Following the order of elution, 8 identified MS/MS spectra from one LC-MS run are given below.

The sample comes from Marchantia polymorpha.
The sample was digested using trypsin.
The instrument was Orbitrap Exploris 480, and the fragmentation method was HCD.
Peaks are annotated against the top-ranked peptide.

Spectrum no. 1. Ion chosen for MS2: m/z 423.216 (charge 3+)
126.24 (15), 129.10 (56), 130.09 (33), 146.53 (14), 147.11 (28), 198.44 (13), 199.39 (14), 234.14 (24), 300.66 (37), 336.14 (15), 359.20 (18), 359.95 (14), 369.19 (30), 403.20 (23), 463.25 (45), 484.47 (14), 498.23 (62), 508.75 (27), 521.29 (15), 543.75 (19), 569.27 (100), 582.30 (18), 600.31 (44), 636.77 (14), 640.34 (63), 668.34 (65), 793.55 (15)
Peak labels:
147.11	y1
234.14	y2
463.25	y4
600.31	y5
300.66	y5²⁺
369.19	b3
498.23	b4
569.27	b5
668.34	b6
403.20	b7²⁺
129.10	y1-H2O
130.09	y1-NH3
582.30	y5-H2O
508.75	b9-H2O²⁺
640.34	a6
Leading candidate: RPDEAVHTQSK (99%)
Share of listed intensity explained: 79%
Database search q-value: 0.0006

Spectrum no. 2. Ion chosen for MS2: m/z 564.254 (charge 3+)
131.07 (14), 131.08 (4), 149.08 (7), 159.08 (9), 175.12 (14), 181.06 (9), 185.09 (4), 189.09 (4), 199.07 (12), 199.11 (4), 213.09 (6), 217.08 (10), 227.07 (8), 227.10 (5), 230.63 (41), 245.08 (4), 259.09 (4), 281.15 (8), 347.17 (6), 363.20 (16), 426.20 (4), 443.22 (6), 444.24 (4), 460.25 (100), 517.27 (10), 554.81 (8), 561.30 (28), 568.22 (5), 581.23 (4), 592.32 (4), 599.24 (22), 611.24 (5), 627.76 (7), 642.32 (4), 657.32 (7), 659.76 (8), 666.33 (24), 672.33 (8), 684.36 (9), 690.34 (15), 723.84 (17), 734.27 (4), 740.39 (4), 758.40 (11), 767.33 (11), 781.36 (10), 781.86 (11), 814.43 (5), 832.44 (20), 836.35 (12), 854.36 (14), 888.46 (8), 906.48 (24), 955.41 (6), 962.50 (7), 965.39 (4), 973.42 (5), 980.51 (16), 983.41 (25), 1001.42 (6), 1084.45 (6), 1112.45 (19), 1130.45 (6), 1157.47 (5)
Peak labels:
175.12	y1
363.20	y3
460.25	y4
230.63	y4²⁺
561.30	y5
281.15	y5²⁺
690.34	y6
666.33	y12²⁺
723.84	y13²⁺
781.36	y14²⁺
245.08	b2
1001.42	b9
1130.45	b10
443.22	y4-NH3
672.33	y6-H2O
657.32	y12-H2O²⁺
227.07	b2-H2O
599.24	b5-H2O
767.33	b7-H2O
854.36	b8-H2O
983.41	b9-H2O
1112.45	b10-H2O
217.08	a2
973.42	a9
131.08	AS-CO internal
159.08	AS internal
185.09	PS internal
189.09	ST internal
199.11	TP internal
259.09	EE internal
781.86	y14²⁺ 13C
Leading candidate: EDDTRPASEETPSTR (99%)
Share of listed intensity explained: 64%
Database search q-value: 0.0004

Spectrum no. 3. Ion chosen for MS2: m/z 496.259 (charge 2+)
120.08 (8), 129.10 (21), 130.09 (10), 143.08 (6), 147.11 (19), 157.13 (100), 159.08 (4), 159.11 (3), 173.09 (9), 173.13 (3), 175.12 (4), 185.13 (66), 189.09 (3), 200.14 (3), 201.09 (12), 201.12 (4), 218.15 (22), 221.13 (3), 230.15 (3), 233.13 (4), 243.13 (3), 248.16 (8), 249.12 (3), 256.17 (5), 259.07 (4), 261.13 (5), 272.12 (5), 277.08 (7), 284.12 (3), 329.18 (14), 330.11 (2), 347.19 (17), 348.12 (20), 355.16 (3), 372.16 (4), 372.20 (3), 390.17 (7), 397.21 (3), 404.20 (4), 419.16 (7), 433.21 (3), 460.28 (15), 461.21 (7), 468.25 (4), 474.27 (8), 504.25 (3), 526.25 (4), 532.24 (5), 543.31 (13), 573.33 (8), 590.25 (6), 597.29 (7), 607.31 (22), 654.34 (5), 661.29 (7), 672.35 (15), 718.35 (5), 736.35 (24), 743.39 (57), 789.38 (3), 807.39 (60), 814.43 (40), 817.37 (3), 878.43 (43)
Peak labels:
147.11	y1
218.15	y2
347.19	y3
460.28	y4
607.31	y5
736.35	y6
807.39	y7
404.20	y7²⁺
878.43	y8
185.13	b2
256.17	b3
532.24	b5
129.10	y1-H2O
130.09	y1-NH3
200.14	y2-H2O
201.12	y2-NH3
329.18	y3-H2O
543.31	y5-CH4SO
672.35	y6-CH4SO
718.35	y6-H2O
743.39	y7-CH4SO
789.38	y7-H2O
372.20	y7-CH4SO²⁺
814.43	y8-CH4SO
468.25	b5-CH4SO
157.13	a2
504.25	a5
143.08	AA internal
173.09	AE-CO internal
201.09	AE internal
233.13	M[Oxidation]I-CO internal
243.13	IE internal
259.07	EM[Oxidation]-H2O internal
261.13	M[Oxidation]I internal
272.12	AAE internal
277.08	EM[Oxidation] internal
330.11	AEM[Oxidation]-H2O internal
348.12	AEM[Oxidation] internal
372.16	EM[Oxidation]I-H2O internal
390.17	EM[Oxidation]I internal
419.16	AAEM[Oxidation] internal
461.21	AEM[Oxidation]I internal
Leading candidate: LAAEM[Oxidation]IEAK (99%)
Share of listed intensity explained: 87%
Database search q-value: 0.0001

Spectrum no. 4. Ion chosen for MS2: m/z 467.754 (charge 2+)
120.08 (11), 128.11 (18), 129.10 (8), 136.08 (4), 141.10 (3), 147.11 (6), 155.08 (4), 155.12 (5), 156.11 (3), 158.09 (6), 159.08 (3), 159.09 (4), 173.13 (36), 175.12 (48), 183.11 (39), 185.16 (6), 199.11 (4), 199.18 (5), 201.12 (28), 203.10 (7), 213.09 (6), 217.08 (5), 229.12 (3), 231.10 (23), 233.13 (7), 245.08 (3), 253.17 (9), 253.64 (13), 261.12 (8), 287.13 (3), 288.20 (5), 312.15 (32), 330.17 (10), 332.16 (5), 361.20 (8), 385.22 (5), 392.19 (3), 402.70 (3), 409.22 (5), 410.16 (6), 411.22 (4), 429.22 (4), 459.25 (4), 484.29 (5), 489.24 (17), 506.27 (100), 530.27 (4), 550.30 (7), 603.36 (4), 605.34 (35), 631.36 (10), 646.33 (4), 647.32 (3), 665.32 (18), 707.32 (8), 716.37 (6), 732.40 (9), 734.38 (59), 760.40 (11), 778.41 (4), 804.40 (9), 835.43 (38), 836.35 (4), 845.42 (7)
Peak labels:
175.12	y1
409.22	y3
506.27	y4
253.64	y4²⁺
605.34	y5
734.38	y6
835.43	y7
201.12	b2
330.17	b3
158.09	y1-NH3
392.19	y3-NH3
489.24	y4-NH3
716.37	y6-H2O
183.11	b2-H2O
312.15	b3-H2O
173.13	a2
203.10	TE-CO internal
213.09	TE-H2O internal
229.12	EV internal
231.10	TE internal
233.13	PY-CO internal
261.12	PY internal
332.16	PYA internal
136.08	Y immonium
Leading candidate: VTEVPYAR (99%)
Share of listed intensity explained: 68%
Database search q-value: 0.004

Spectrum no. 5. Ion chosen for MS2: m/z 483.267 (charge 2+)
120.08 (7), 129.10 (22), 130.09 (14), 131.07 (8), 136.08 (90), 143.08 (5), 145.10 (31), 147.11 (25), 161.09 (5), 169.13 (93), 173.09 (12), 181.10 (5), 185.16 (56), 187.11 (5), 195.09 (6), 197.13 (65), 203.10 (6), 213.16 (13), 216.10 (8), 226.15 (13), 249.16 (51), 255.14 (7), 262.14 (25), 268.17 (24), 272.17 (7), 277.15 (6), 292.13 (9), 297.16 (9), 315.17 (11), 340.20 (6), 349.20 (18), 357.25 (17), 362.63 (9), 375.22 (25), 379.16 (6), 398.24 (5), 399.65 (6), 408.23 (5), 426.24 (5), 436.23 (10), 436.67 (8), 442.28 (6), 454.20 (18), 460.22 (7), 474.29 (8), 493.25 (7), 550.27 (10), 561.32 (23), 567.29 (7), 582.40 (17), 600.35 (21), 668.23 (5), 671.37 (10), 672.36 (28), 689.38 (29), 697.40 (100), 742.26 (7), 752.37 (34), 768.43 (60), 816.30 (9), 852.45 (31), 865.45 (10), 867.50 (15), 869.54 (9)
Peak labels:
147.11	y1
262.14	y2
375.22	y3
474.29	y4
561.32	y5
689.38	y6
852.45	y7
277.15	b2
129.10	y1-H2O
130.09	y1-NH3
671.37	y6-H2O
672.36	y6-NH3
249.16	a2
297.16	QSV-H2O internal
315.17	QSV internal
379.16	YQS internal
136.08	Y immonium
Leading candidate: IYQSVIDK (99%)
Share of listed intensity explained: 33%
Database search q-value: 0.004

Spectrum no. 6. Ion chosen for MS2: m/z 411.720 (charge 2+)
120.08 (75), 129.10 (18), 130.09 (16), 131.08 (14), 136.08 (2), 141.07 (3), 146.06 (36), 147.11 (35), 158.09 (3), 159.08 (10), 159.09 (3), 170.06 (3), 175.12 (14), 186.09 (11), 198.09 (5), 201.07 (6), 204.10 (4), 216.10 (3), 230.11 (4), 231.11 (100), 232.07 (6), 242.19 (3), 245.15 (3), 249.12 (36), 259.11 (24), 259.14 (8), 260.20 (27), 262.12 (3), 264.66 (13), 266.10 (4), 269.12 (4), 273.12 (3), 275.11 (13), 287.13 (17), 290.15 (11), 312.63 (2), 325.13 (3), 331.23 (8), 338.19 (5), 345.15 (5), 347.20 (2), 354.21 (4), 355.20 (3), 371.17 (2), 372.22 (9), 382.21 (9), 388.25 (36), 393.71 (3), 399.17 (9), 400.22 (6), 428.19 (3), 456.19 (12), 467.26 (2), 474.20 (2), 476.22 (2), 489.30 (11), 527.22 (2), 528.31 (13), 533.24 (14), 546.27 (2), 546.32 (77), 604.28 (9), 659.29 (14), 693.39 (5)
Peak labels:
147.11	y1
260.20	y2
331.23	y3
388.25	y4
489.30	y5
245.15	y5²⁺
546.32	y6
693.39	y7
347.20	y7²⁺
129.10	y1-H2O
130.09	y1-NH3
242.19	y2-H2O
528.31	y6-H2O
264.66	y6-H2O²⁺
338.19	y7-H2O²⁺
259.11	b2-H2O
474.20	b5-H2O
249.12	a2
131.08	GT-CO internal
141.07	GT-H2O internal
159.08	GT internal
198.09	GTG-H2O internal
216.10	GTG internal
230.11	TGA internal
287.13	GTGA internal
120.08	F immonium
Leading candidate: EFGTGALK (99%)
Share of listed intensity explained: 57%
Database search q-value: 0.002

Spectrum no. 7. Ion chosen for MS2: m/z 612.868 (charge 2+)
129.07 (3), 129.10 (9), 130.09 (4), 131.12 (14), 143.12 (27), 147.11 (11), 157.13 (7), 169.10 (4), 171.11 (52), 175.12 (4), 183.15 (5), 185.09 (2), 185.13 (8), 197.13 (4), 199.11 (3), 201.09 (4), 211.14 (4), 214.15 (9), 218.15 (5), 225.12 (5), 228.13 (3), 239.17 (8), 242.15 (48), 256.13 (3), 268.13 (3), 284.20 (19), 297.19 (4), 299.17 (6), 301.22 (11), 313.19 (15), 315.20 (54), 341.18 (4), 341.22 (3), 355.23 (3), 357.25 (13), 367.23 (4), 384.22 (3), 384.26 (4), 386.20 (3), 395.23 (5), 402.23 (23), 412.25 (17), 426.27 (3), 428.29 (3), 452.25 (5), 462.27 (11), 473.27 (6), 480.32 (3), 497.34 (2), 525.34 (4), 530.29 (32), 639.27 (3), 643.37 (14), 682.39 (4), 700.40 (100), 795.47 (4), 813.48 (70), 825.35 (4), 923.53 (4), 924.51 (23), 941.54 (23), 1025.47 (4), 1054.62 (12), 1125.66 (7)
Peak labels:
147.11	y1
218.15	y2
315.20	y3
402.23	y4
473.27	y5
530.29	y6
643.37	y7
700.40	y8
813.48	y9
941.54	y10
1054.62	y11
1125.66	y12
171.11	b2
284.20	b3
412.25	b4
525.34	b5
129.10	y1-H2O
130.09	y1-NH3
297.19	y3-H2O
384.22	y4-H2O
313.19	y7-H2O²⁺
682.39	y8-H2O
795.47	y9-H2O
923.53	y10-H2O
924.51	y10-NH3
462.27	y10-H2O²⁺
395.23	b4-NH3
143.12	a2
384.26	a4
497.34	a5
129.07	GA internal
157.13	AL-CO internal
169.10	PA internal
185.09	SP internal
185.13	AL internal
214.15	LQ-CO internal
228.13	GLG internal
242.15	LQ internal
256.13	ASP internal
299.17	QIG internal
341.22	IGLG internal
355.23	LQI internal
426.27	ALQI internal
Leading candidate: VALQIGLGASPAK (99%)
Share of listed intensity explained: 86%
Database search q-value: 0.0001

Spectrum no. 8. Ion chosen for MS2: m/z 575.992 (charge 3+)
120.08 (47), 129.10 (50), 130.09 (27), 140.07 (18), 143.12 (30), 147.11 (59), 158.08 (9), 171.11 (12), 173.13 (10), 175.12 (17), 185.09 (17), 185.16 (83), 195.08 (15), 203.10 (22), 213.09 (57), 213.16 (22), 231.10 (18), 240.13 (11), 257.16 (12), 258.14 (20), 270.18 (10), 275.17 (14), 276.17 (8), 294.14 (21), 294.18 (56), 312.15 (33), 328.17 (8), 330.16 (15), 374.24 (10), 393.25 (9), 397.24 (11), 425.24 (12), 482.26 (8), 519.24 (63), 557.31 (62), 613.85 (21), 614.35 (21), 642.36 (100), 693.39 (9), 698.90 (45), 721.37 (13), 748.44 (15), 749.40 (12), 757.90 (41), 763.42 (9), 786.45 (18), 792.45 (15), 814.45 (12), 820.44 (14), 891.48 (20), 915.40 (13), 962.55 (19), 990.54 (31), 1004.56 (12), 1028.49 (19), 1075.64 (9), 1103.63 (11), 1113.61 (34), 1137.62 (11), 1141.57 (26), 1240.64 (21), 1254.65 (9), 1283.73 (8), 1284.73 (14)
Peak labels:
147.11	y1
294.18	y2
393.25	y3
786.45	y7
1113.61	y11
557.31	y11²⁺
613.85	y12²⁺
1283.73	y13
642.36	y13²⁺
698.90	y14²⁺
748.44	y15²⁺
231.10	b2
330.16	b3
129.10	y1-H2O
130.09	y1-NH3
276.17	y2-H2O
213.09	b2-H2O
312.15	b3-H2O
425.24	b4-H2O
482.26	b5-H2O
203.10	a2
143.12	LG-CO internal
171.11	LG internal
185.16	VL-CO internal
213.16	VL internal
270.18	VLG internal
328.17	GGGR internal
120.08	F immonium
614.35	y12²⁺ 13C
Leading candidate: ETVLGLGGGRPPAQVFK (99%)
Share of listed intensity explained: 61%
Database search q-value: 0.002